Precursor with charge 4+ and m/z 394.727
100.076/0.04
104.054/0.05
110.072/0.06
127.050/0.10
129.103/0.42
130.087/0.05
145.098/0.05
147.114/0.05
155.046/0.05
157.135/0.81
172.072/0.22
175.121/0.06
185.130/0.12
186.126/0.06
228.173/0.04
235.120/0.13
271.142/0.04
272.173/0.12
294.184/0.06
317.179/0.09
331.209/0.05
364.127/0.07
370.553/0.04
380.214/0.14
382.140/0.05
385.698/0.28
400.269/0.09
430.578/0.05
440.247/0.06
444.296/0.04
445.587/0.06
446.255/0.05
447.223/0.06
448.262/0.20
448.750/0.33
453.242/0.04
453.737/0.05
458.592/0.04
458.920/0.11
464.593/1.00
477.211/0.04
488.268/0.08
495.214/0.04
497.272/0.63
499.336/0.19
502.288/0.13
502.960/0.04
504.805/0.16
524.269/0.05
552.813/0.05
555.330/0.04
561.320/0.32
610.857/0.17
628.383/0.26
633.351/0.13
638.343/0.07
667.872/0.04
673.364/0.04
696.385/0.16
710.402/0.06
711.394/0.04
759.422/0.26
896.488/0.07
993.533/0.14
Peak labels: 175.121 = y1 +R | 272.173 = y2 +P | 400.269 = y3 +K | 499.336 = y4 +V | 628.383 = y5 +E | 759.422 = y6 +M | 380.214 = y6^2+ | 896.488 = y7 +H | 448.750 = y7^2+ | 993.533 = y8 +P | 497.272 = y8^2+ | 561.320 = y9^2+ +K | 610.857 = y10^2+ +V | 667.872 = y11^2+ +N | 445.587 = y11^3+ | 696.385 = y12^2+ +G | 464.593 = y12^3+ | 502.288 = y13^3+ +I | 185.130 = b2 +AI | 488.268 = y8-H2O^2+ | 552.813 = y9-NH3^2+ | 157.135 = a2 | 172.072 = int GN | 228.173 = int VK | 235.120 = int PH | 271.142 = int GNV | 104.054 = Imm-M | 110.072 = Imm-H
Call: AIGNVKPHMEVKPR, probability 99%
Calculated mass: 1574.8715 Da
Matched intensity: 67%
Source protein: Small ribosomal subunit protein uS7 (rpsG, A0A4P6HMJ3)
Location: 65-78
Observed mass: 1574.879 Da

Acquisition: Label-free proteomics of sulfate-reducing bacteria grown on different alcohols as electron donors, with lactate as a non-alcohol control, to identify the alcohol dehydrogenases and aldehyde oxidoreductases used. Desulfofundulus kuznetsovii TPOSR was grown on methanol, ethanol, propanediols, butanol, pentanol and heptanol, with and without cobalt and vitamin B12. Desulfofundulus australicum and Solidesulfovibrio carbinolicus were grown on methanol, ethanol and lactate, in biological triplicates. Sample details: material: cells; genotype: wild type; treatment: electron donor: ethanol; dose: 20 mM; medium: sulfate basal medium with cobalt and vitamin B12; time: mid-exponential phase. The sample was digested using trypsin. The fragmentation method was HCD, and the measurements were made on Orbitrap Exploris 480.